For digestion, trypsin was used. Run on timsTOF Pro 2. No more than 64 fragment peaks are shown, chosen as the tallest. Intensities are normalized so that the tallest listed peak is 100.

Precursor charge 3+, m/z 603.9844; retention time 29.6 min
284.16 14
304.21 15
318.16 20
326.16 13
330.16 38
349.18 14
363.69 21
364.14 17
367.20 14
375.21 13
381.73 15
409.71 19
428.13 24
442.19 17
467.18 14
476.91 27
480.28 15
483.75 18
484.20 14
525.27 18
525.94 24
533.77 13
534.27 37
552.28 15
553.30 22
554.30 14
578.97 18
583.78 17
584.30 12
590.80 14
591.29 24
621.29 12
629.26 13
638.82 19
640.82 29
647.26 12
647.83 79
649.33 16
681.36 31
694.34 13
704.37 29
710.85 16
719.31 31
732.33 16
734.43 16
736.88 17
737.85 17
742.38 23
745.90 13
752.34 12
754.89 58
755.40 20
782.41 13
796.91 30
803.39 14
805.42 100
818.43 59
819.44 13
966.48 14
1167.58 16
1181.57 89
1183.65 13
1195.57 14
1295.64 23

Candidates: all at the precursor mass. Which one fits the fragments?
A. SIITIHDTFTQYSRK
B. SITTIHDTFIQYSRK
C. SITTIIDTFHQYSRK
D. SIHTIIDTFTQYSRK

C

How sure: 99%
Peak annotations:
553.30	y4
681.36	y5
818.43	y6
409.71	y6++
533.77	y8++
1181.57	y9
591.29	y9++
647.83	y10++
704.37	y11++
754.89	y12++
805.42	y13++
710.85	b12++
525.27	y8-NH3++
638.82	y10-H2O++
745.90	y12-H2O++
796.91	y13-NH3++
284.16	b3-H2O
330.16	internal IDT